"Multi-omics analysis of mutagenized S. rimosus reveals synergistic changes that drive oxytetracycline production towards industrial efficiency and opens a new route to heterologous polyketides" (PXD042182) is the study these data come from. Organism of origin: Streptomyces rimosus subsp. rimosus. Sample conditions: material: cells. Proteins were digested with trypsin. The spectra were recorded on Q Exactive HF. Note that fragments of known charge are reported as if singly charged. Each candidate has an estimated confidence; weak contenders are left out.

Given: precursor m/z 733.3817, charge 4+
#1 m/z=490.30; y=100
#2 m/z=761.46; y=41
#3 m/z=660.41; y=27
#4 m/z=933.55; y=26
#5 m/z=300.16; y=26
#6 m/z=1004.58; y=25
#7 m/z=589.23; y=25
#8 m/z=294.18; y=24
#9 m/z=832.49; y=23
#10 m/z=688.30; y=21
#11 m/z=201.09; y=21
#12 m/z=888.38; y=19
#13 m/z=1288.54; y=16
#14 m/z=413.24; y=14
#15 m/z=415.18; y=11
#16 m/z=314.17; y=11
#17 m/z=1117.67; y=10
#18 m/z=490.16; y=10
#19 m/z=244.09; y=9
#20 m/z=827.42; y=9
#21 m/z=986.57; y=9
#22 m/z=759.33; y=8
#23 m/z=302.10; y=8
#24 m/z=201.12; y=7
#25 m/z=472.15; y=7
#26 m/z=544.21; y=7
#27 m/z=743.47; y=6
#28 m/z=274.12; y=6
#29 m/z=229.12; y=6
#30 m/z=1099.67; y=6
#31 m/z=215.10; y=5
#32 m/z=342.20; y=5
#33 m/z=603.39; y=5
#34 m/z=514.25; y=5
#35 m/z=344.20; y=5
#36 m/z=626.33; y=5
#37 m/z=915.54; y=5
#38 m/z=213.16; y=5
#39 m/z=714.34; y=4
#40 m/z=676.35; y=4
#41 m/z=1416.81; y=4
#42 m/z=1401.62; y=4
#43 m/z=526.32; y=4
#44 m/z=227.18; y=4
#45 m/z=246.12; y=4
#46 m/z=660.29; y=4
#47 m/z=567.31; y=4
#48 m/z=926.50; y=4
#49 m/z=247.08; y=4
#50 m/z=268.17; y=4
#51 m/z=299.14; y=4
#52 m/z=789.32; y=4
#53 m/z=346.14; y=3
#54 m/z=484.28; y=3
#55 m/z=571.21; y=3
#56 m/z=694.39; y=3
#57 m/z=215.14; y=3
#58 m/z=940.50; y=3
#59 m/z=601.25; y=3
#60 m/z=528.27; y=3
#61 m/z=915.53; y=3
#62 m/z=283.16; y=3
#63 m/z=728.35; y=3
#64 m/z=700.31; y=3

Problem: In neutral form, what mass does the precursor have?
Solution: Multiplying (m/z − 1.00728) by 4 gives a neutral mass of 2929.498 Da.

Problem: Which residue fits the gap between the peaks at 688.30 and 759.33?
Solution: The gap is 71.03, which matches alanine (A), residue mass 71.04.

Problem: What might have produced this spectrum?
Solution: AGDMDVVAEVDGELIAEVLATATGIPVFK (prob. 0.99)

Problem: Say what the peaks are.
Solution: 201.09: int. AE | 201.12: int. EV-CO | 213.16: int. VL | 215.10: int. DV | 227.18: int. LI | 229.12: int. EV | 244.09: b_3 | 247.08: int. DM | 268.17: int. GIP | 294.18: y_2 | 300.16: int. VAE | 302.10: int. DGE | 314.17: int. DVV | 342.20: int. EVL | 344.20: int. PVF | 346.14: int. MDV | 413.24: int. GELI | 415.18: int. AEVD | 472.15: b_5-H2O | 490.16: b_5 | 490.30: y_4 | 589.23: b_6 | 603.39: y_5 | 660.41: y_6 | 688.30: b_7 | 759.33: b_8 | 761.46: y_7 | 832.49: y_8 | 888.38: b_9 | 915.53: y_9-H2O | 933.55: y_9 | 986.57: y_10-H2O | 1004.58: y_10 | 1099.67: y_11-H2O | 1117.67: y_11 | 1288.54: b_13 | 1401.62: b_14 | 1416.81: y_14

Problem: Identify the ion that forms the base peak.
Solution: m/z 490.30 represents y_4, namely the last 4 residues (PVFK), charge 1+.